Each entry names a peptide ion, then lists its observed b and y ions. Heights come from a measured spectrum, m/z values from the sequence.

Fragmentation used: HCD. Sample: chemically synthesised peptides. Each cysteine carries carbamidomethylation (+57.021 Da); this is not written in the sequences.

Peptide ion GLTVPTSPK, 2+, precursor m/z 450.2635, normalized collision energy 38
• (147.113,24%) y1
• (171.113,31%) b2
• (244.166,81%) y2
• (265.153,11%) y5^2
• (272.160,22%) b3
• (331.198,44%) y3
• (371.229,9%) b4
• (432.245,13%) y4
• (529.298,100%) y5
• (628.366,10%) y6
• (729.414,9%) y7

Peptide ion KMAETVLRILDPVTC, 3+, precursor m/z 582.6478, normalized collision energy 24
• (179.048,38%) y1
• (280.096,70%) y2
• (476.217,3%) y4
• (578.350,5%) b10^2
• (591.244,1%) y5
• (635.863,21%) b11^2
• (684.389,9%) b12^2
• (733.924,100%) b13^2
• (784.447,38%) b14^2
• (1270.719,2%) b11

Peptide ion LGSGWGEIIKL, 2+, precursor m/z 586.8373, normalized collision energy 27
• (132.102,12%) y1
• (171.113,46%) b2
• (258.145,14%) b3
• (260.197,100%) y2
• (315.166,9%) b4
• (373.281,25%) y3
• (429.758,5%) y7^2
• (486.365,15%) y4
• (501.246,19%) b5
• (501.785,21%) y9^2
• (521.290,17%) b10^2
• (530.295,7%) y10^2
• (615.408,9%) y5
• (672.429,76%) y6
• (687.310,15%) b7
• (800.394,29%) b8
• (858.508,47%) y7
• (913.478,36%) b9
• (915.530,42%) y8
• (1002.562,69%) y9
• (1041.573,11%) b10
• (1059.583,97%) y10